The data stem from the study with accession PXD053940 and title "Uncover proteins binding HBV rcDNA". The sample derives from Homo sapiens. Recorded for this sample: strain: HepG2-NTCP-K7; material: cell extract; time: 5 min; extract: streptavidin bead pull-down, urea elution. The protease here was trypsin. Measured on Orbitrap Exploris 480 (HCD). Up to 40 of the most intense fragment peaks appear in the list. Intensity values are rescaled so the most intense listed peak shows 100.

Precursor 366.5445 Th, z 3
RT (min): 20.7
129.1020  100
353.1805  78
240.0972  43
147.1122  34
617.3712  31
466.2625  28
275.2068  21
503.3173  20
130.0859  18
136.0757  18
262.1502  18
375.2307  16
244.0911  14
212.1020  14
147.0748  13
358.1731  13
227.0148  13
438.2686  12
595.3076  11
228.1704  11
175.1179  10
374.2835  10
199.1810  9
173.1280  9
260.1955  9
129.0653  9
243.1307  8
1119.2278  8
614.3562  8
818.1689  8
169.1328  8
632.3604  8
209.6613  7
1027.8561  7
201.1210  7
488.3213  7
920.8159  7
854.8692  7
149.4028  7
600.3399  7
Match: QE[Dehydrated]LLEEVKK, probability 80%; alternatively none of these, probability 20%
Identified fragments: 129.1020 (y1-H2O), 353.1805 (b3), 240.0972 (b2), 147.1122 (y1), 466.2625 (b4), 275.2068 (y2), 503.3173 (y4), 130.0859 (y1-NH3), 212.1020 (a2), 438.2686 (a4), 595.3076 (b5), 228.1704 (internal VK), 632.3604 (y5)